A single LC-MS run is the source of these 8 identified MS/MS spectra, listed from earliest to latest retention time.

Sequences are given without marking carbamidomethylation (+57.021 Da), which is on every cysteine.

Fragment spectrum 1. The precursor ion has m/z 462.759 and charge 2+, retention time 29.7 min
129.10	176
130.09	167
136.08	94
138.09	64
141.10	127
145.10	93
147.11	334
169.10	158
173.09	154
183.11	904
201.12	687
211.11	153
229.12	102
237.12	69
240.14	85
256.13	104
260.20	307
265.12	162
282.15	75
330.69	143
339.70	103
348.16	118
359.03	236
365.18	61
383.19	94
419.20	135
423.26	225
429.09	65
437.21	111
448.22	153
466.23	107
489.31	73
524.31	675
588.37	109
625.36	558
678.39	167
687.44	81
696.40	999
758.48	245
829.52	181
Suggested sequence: Q[Deamidated]VATTYIK - secure, 99%
Theoretical neutral mass: 923.4964 Da; Protein: Thyrotropin-releasing hormone-degrading ectoenzyme (TRHDE, Q9UKU6); Protein positions: 829-836; Taxon: Homo sapiens
Peak labels:
y_1-H2O	129.10
y_1-NH3	130.09
Y immonium	136.08
int AT-CO	145.10
y_1	147.11
int AT	173.09
a_2	201.12
b_2-H2O	211.11
b_2	229.12
int TY-CO	237.12
y_2	260.20
int TY	265.12
b_3-H2O	282.15
y_6-H2O++	339.70
b_4-H2O	383.19
y_3	423.26
int ATTY	437.21
y_4	524.31
y_5	625.36
y_6-H2O	678.39
y_6	696.40

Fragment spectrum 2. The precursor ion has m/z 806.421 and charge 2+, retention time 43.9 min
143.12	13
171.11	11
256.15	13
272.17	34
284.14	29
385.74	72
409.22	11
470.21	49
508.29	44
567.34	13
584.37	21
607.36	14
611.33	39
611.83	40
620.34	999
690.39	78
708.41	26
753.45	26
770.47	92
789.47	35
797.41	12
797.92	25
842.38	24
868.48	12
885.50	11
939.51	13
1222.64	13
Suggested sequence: GLSDPWADSVGVRPR - probable, 90%
Theoretical neutral mass: 1610.8165 Da; Protein: Thyrotropin-releasing hormone-degrading ectoenzyme (TRHDE, Q9UKU6); Protein positions: 59-73; Taxon: Homo sapiens
Peak labels:
a_2	143.12
b_2	171.11
int PW-CO	256.15
y_2	272.17
int PW	284.14
y_7++	385.74
int DPWA	470.21
y_5-NH3	567.34
y_5	584.37
y_11-H2O++	611.33
y_11-NH3++	611.83
y_11++	620.34
y_7-NH3	753.45
y_7	770.47
p-H2O++	797.41
p-NH3++	797.92
b_8	842.38
y_8-NH3	868.48
y_8	885.50
y_9-NH3	939.51
y_11-NH3	1222.64

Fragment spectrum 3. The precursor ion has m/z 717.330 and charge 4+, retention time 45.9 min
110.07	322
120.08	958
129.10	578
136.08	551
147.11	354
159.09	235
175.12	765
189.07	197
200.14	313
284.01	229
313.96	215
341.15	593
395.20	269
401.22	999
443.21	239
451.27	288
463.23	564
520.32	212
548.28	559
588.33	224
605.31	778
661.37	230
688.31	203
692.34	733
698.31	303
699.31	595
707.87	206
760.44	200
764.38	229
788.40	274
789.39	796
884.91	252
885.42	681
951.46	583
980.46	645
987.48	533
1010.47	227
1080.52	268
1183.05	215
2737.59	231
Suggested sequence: MGNTVESEHLSELTEEEYEAHYIR - probable, 90%
Theoretical neutral mass: 2865.2763 Da; Protein: Sodium/hydrogen exchanger 8 (SLC9A8, Q9Y2E8); Protein positions: 497-520; Taxon: Homo sapiens
Peak labels:
H immonium	110.07
Y immonium	136.08
y_1	175.12
b_2	189.07
y_3	451.27
y_4	588.33
y_6	788.40
y_14++	884.91
y_8	1080.52

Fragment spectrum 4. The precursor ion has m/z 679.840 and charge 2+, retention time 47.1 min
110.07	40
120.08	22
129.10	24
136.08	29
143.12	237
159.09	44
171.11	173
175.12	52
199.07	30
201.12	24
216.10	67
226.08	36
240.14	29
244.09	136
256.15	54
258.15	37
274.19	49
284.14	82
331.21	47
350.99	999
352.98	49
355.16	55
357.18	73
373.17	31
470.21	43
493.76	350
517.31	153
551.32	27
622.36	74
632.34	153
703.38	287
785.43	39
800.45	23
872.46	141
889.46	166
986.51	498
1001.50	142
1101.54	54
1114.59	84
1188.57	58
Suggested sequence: GLSDPWADSVGVR - probable, 90%
Theoretical neutral mass: 1357.6626 Da; Protein: Thyrotropin-releasing hormone-degrading ectoenzyme (TRHDE, Q9UKU6); Protein positions: 59-71; Taxon: Homo sapiens
Peak labels:
a_2	143.12
W immonium	159.09
b_2	171.11
y_1	175.12
int LS	201.12
b_3-H2O	240.14
int PW-CO	256.15
b_3	258.15
y_2	274.19
int PW	284.14
y_3	331.21
b_4-H2O	355.16
b_4	373.17
int DPWA	470.21
y_9++	493.76
y_5	517.31
y_6	632.34
y_7	703.38
y_8	889.46
y_9	986.51
y_10	1101.54
y_11	1188.57

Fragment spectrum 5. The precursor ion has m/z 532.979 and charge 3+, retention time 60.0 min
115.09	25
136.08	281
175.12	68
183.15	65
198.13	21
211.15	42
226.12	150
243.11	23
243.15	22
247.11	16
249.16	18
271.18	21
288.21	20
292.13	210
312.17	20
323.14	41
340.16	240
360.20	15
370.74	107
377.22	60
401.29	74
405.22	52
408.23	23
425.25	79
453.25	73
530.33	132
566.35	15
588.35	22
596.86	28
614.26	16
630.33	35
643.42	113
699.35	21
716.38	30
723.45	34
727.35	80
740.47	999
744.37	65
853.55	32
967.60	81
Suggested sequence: AGYLPQNIPLEIIR - secure, 99%
Theoretical neutral mass: 1595.9035 Da; Protein: Thyrotropin-releasing hormone-degrading ectoenzyme (TRHDE, Q9UKU6); Protein positions: 775-788; Taxon: Homo sapiens
Peak labels:
Y immonium	136.08
y_1	175.12
int LP-CO	183.15
int PQ-CO	198.13
int LP	211.15
int PQ	226.12
int QN	243.11
y_2-NH3	271.18
y_2	288.21
b_3	292.13
y_6++	370.74
a_4	377.22
y_3	401.29
b_4	405.22
int LPQN	453.25
y_4	530.33
y_10-NH3++	588.35
y_10++	596.86
b_6	630.33
y_5	643.42
a_7	716.38
y_6-NH3	723.45
b_7-NH3	727.35
y_6	740.47
b_7	744.37
y_7	853.55
y_8	967.60

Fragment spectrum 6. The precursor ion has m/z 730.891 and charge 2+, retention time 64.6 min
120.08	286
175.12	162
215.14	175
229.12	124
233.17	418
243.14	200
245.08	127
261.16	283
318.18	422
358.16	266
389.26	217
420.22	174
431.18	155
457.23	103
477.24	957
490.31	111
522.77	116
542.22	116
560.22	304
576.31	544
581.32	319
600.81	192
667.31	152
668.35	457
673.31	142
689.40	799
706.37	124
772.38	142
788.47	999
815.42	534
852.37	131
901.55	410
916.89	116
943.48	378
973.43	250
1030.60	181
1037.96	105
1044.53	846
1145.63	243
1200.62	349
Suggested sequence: FLGVTQFSPTHAR - secure, 99%
Theoretical neutral mass: 1459.7572 Da; Protein: Thyrotropin-releasing hormone-degrading ectoenzyme (TRHDE, Q9UKU6); Protein positions: 306-318; Taxon: Homo sapiens
Peak labels:
F immonium	120.08
y_1	175.12
a_2	233.17
b_2	261.16
b_3	318.18
y_9++	522.77
y_5	581.32
y_11++	600.81
y_6	668.35
y_7	815.42
y_8	943.48
y_9	1044.53
y_11	1200.62
Likely also present: SDIDEIVLVGGSTR/2 at m/z 730.88, with y_4 420.22, b_4 431.18, y_5 477.24, b_5 560.22, y_6 576.31, b_6 673.31, y_7 689.40, b_7 772.38, y_8 788.47, y_9 901.55, y_10 1030.60, y_11 1145.63

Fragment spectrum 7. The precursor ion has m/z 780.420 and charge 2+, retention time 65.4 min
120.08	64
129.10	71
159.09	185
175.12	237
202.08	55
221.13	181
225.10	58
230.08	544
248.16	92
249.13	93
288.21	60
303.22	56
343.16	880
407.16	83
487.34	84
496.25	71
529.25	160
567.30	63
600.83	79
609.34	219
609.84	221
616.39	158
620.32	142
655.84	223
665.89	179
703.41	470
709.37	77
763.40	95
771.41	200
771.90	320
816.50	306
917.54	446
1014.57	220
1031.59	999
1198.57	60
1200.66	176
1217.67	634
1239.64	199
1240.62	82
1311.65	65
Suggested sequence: NDLWNTLSEALKR - secure, 99%
Theoretical neutral mass: 1558.8104 Da; Protein: Thyrotropin-releasing hormone-degrading ectoenzyme (TRHDE, Q9UKU6); Protein positions: 610-622; Taxon: Homo sapiens
Peak labels:
W immonium	159.09
y_1	175.12
a_2	202.08
b_2	230.08
y_2	303.22
b_3	343.16
y_4	487.34
b_4	529.25
y_10-NH3++	600.83
y_10++	609.34
y_10++ iso1	609.84
y_5	616.39
y_11++	665.89
y_6	703.41
p-H2O++	771.41
p-NH3++	771.90
y_7	816.50
y_8	917.54
y_9-NH3	1014.57
y_9	1031.59
y_10-NH3	1200.66
y_10	1217.67

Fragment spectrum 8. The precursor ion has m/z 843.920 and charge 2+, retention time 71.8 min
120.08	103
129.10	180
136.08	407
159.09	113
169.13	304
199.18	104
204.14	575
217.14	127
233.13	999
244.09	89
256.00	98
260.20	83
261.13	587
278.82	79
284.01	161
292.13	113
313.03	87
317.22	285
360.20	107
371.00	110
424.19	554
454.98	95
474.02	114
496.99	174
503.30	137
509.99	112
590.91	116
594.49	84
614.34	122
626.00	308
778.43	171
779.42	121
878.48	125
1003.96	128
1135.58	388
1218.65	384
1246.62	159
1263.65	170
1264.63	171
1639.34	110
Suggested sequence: M[Oxidation]LYQDELFQWLGK - secure, 99%
Theoretical neutral mass: 1685.8123 Da; Protein: Thyrotropin-releasing hormone-degrading ectoenzyme (TRHDE, Q9UKU6); Protein positions: 1053-1065; Taxon: Homo sapiens
Peak labels:
F immonium	120.08
y_1-H2O	129.10
Y immonium	136.08
W immonium	159.09
y_2	204.14
a_2	233.13
int QD	244.09
b_2	261.13
int YQ	292.13
y_3	317.22
b_3-CH4SO	360.20
b_3	424.19
y_4	503.30
y_5-NH3	614.34
y_6	778.43
y_9	1135.58
y_10-NH3	1246.62
y_10	1263.65

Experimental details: The origin of the sample is Homo sapiens. Digestion of the proteins employed trypsin. Fragment ions were generated by HCD.